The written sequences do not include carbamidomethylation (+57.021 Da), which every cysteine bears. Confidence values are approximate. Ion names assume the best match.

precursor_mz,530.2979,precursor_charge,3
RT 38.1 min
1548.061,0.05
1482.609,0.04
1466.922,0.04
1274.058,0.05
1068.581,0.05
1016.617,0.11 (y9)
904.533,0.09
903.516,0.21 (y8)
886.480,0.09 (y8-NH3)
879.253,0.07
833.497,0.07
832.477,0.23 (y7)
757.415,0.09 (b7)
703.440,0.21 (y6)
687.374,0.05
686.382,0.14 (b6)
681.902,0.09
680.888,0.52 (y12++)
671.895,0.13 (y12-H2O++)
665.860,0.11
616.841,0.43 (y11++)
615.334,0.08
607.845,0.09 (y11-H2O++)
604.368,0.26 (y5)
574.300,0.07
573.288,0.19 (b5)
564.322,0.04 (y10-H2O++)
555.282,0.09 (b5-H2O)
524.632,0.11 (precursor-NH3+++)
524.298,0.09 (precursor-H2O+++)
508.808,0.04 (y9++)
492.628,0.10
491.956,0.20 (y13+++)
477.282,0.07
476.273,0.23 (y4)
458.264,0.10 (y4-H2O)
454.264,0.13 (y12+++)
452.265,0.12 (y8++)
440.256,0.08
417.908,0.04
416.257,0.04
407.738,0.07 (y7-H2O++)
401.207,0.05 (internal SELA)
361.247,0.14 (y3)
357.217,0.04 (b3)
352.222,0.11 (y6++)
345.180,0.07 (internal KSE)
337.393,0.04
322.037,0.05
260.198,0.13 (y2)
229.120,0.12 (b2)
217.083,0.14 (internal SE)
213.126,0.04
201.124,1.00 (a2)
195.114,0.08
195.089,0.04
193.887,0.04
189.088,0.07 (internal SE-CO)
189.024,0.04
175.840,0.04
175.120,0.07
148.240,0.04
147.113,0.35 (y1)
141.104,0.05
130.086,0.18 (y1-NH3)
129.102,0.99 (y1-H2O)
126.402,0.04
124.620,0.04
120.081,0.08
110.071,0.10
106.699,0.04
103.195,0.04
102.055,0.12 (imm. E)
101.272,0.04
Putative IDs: {"DIKSELAEVKDTLK": "confident, 99%"}
Modified residues: none
Calculated mass: 1587.8720 Da
Mass error: -0.1 ppm
Intensity explained: 78%
Source protein: EMILIN-2 (EMILIN2, Q9BXX0)
Protein positions: 261-274
Organism: Homo sapiens

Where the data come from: Taxonomy: Homo sapiens. Digestion: trypsin. MS/MS fragmentation: HCD.